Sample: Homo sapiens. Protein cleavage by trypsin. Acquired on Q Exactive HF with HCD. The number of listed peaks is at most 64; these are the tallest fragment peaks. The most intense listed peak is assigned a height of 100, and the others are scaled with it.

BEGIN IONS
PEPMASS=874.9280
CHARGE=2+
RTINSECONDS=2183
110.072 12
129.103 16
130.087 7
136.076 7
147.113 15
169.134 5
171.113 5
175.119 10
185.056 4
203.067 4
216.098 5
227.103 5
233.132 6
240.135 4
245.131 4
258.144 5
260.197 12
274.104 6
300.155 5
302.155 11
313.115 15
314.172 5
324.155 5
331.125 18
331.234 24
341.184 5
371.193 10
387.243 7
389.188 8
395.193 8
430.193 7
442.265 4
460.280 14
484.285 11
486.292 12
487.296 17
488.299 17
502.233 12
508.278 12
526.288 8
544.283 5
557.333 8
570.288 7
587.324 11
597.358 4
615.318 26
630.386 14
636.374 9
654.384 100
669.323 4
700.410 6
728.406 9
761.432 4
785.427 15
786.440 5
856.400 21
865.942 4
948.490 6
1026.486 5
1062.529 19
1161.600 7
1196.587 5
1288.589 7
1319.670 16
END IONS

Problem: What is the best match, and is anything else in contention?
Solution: DSQVGTVNYMPPEAIK
ID confidence: confident

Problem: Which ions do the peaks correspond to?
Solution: 129.103 (y1-H2O+) | 130.087 (y1-NH3+) | 136.076 (imm. Y) | 147.113 (y1+) | 185.056 (b2-H2O+) | 203.067 (b2+) | 216.098 (internal-SQ) | 227.103 (internal-PE) | 240.135 (internal-VGT-H2O) | 258.144 (internal-VGT) | 260.197 (y2+) | 313.115 (b3-H2O+) | 314.172 (internal-EAI) | 324.155 (internal-PPE) | 331.125 (b3+) | 331.234 (y3+) | 395.193 (internal-PPEA) | 430.193 (b4+) | 442.265 (y4-H2O+) | 460.280 (y4+) | 508.278 (internal-PPEAI) | 557.333 (y5+) | 636.374 (y6-H2O+) | 654.384 (y6+) | 669.323 (b7-H2O+) | 785.427 (y7+) | 948.490 (y8+) | 1062.529 (y9+) | 1161.600 (y10+) | 1319.670 (y12+)

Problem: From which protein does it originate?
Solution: Dual specificity protein kinase TTK (TTK, P33981), residues 681 to 696.

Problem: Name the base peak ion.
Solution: The peak at m/z 654.384 is y6+: the last 6 residues (PPEAIK), charge 1+.